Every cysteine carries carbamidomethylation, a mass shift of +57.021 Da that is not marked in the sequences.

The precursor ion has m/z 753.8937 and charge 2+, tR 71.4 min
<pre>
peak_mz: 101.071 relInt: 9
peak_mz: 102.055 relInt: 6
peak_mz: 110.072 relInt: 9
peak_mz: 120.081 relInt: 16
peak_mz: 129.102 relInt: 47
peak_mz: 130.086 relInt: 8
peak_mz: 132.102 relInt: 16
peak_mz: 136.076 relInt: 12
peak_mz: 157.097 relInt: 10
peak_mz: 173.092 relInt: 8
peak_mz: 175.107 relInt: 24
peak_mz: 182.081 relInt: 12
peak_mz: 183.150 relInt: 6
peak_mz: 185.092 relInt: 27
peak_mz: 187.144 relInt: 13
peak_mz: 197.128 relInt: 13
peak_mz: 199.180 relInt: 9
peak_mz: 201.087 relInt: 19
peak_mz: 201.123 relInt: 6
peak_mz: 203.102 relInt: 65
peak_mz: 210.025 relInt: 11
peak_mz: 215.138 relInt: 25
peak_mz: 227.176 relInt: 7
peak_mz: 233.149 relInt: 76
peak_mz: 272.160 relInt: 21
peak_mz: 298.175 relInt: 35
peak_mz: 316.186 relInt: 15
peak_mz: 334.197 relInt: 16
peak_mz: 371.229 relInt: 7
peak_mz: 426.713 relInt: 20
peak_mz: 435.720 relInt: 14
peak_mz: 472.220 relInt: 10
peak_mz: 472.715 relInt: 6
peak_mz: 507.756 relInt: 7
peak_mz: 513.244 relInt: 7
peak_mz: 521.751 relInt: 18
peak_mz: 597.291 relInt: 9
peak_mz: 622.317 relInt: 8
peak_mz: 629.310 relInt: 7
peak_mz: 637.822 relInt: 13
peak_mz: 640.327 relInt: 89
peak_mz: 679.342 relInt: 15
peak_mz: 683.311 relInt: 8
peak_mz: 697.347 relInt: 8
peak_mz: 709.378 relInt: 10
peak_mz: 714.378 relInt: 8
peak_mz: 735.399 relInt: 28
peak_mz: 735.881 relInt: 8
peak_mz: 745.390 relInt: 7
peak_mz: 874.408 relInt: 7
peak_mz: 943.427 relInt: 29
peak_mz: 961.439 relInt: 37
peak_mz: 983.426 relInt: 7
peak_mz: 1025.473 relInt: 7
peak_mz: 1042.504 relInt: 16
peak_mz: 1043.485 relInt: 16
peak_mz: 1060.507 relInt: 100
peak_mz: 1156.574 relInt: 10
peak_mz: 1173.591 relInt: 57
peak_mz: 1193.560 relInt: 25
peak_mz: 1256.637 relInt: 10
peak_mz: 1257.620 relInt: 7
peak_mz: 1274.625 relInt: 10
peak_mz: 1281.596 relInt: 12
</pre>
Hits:
  KLEQNTCSVITTL 0.99
Modified residues: only the fixed ones
Elemental formula: C63H111N17O23S
Calculated monoisotopic mass: 1505.7759 Da
Intensity explained: 55%
Bond coverage: 8 of 12
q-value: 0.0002
Neutral mass: 1505.773 Da
Residues the ladder does not order: K1-E3, Q4-T6
Annotation:
ion	m/z
y1	132.102
y2	233.149
y3	334.197
b3	371.229
b6	714.378
b7	874.408
b8	961.439
b9	1060.507
b10	1173.591
b11^2	637.822
y2-H2O	215.138
y3-H2O	316.186
b6-NH3	697.347
b8-H2O	943.427
b8-H2O^2	472.220
b9-H2O	1042.504
b9-NH3	1043.485
b9-H2O^2	521.751
b10-NH3	1156.574
b11-H2O	1256.637
b11-NH3	1257.620
b11-NH3^2	629.310
b12-H2O^2	679.342
int. TT-CO	175.107
int. TT-H2O	185.092
int. TT	203.102
immonium Q	101.071
immonium E	102.055

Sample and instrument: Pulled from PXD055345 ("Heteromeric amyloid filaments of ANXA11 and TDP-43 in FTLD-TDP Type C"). The specimen is from Homo sapiens. Sample details: material: prefrontal cortex, sarkosyl-insoluble filament extract; clinical group: FTLD-TDP type C; extract: sarkosyl-insoluble, chymotrypsin digest; fraction: 2. Enzymatic digestion was performed using chymotrypsin. Fragment spectra were generated by HCD and measured on Q Exactive Plus.